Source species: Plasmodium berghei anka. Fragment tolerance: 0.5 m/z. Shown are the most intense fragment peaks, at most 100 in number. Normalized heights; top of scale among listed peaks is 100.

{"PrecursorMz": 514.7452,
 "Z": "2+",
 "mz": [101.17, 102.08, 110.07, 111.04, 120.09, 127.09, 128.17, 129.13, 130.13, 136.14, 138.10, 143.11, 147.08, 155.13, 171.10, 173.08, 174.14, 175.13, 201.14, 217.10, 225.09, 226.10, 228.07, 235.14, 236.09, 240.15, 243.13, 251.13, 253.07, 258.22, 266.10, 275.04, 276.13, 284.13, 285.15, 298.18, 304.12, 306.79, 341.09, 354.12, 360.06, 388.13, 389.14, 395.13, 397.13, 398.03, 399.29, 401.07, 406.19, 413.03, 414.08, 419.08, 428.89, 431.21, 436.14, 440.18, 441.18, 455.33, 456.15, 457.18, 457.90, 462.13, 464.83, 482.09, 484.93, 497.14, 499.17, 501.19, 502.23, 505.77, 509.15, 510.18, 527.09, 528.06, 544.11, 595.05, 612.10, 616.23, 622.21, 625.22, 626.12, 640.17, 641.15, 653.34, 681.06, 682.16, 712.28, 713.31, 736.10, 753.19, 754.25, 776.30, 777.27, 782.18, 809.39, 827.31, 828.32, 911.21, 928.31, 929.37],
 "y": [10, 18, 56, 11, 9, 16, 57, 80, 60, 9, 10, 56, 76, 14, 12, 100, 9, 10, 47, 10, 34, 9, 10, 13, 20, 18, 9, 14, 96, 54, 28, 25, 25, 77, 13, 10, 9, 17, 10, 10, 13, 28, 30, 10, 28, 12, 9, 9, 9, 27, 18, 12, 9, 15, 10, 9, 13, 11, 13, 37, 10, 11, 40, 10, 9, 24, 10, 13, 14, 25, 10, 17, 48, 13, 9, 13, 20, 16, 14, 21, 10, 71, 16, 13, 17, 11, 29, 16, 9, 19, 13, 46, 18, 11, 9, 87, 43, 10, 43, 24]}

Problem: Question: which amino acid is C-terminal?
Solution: Residue: lysine (K).

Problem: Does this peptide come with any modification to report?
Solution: Yes, the peptide is modified: carbamidomethylation on C3.

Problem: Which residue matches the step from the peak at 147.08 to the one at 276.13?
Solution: A gap of 129.05 fits glutamate (E), residue mass 129.04.

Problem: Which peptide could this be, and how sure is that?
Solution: DHC(+57.02)NILEK [confident]

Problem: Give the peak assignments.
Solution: 147.08 [y(1)], 276.13 [y(2)], 389.14 [y(3)], 502.23 [y(4)], 616.23 [y(5)], 776.30 [y(6)], 457.18 [y(7)++], 253.07 [b(2)], 413.03 [b(3)], 527.09 [b(4)], 640.17 [b(5)], 753.19 [b(6)], 129.13 [y(1)-H2O], 395.13 [b(3)-H2O], 622.21 [b(5)-H2O], 225.09 [a(2)], 505.77 [precursor-H2O++], 110.07 [imm. H], 528.06 [b(4) 13C], 641.15 [b(5) 13C], 777.27 [y(6) 13C]

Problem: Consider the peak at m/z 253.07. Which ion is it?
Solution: That peak, m/z 253.07, is b(2): the first 2 residues (DH), charge 1+.

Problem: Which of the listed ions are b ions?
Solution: b2, b3, b4, b5 and b6.